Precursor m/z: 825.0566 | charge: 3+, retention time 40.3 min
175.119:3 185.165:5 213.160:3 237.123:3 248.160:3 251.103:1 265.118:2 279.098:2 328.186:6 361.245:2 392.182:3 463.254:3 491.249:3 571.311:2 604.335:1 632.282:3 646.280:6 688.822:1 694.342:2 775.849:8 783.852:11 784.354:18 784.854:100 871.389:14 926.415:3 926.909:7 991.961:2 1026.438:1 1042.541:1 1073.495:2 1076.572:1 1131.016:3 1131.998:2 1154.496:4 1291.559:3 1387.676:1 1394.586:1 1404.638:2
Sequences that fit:
1. VLDYIQPSPQEREHSGMNMNK	90%
Modified residues: none
Chemical formula: C104H165N31O35S2
Theoretical neutral mass: 2472.1526 Da
Precursor mass error: -1.9 ppm
Explained intensity: 23%
Taxon: Mus musculus
Stretches of unproven order: V1-L2, P7-K21
Peak annotations: 185.165 (a2) | 213.160 (b2) | 328.186 (b3) | 392.182 (int. LDY) | 463.254 (a4) | 491.249 (b4) | 604.335 (b5) | 871.389 (y15++) | 926.415 (y16-H2O++) | 926.909 (y16-NH3++) | 991.961 (y17++) | 1073.495 (y18++) | 1131.016 (y19++)

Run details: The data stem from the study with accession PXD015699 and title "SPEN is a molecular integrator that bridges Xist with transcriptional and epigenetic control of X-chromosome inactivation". Biological source: Mus musculus. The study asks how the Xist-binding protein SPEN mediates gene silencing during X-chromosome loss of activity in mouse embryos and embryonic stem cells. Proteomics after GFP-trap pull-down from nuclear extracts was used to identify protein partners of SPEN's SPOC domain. Sample details: material: nuclear extract; extract: GFP-trap immunoprecipitate. Enzyme: trypsin. For these measurements the instrument was Q Exactive HF-X and fragmentation was done by HCD.